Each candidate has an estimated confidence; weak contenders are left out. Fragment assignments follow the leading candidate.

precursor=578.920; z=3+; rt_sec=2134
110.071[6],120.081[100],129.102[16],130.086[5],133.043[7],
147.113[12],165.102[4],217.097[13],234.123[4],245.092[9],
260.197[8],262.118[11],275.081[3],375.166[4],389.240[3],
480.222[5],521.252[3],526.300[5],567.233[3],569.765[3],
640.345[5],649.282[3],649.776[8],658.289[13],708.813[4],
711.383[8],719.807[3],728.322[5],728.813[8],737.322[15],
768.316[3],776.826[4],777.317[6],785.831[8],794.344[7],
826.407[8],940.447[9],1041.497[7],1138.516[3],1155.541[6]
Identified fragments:
- 110.071: immonium H
- 120.081: immonium F
- 129.102: y1-H2O
- 130.086: y1-NH3
- 133.043: immonium C(cam)
- 147.113: y1
- 234.123: a2
- 245.092: b2-NH3
- 260.197: y2
- 262.118: b2
- 275.081: int(C(+57.02)N)
- 389.240: y3
- 521.252: y9^2
- 526.300: y4
- 569.765: y10-NH3^2
- 640.345: y5
- 649.282: y11-H2O^2
- 649.776: y11-NH3^2
- 658.289: y11^2
- 708.813: y12^2
- 711.383: y6
- 728.322: y13-H2O^2
- 728.813: y13-NH3^2
- 737.322: y13^2
- 794.344: y14^2
- 826.407: y7
- 940.447: y8
- 1041.497: y9
- 1138.516: y10-NH3
- 1155.541: y10
Candidate: FNGTC(+57.02)NTNDANHEIK
How sure: 0.99
PTMs: carbamidomethylation on C5 | Molecular formula: C70H107N23O27S | Theoretical neutral mass: 1733.7427 Da | Explained intensity: 85% | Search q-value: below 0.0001 | Observed mass: 1733.738 Da | Stretches of unproven order: none

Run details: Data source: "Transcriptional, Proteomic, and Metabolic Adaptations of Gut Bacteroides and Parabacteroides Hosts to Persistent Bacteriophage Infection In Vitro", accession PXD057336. The study asks how gut Bacteroides and Parabacteroides hosts adapt to persistent phage infection (crAss-like and other phages), allowing phage and host to coexist. Four phage-host pairs were serially co-cultured with phage, or without phage as controls, for 5 days in FAB medium, with 4 biological replicates each. Cell pellets and culture supernatants were collected at mid-log phase on day 5 for proteomics. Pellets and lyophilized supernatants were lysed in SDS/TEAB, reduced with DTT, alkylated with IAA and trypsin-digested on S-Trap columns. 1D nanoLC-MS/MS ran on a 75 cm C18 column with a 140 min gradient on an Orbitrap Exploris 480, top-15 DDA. Proteins were subjected to digestion with trypsin. Spectra were acquired by HCD fragmentation; the instrument was Orbitrap Exploris 480.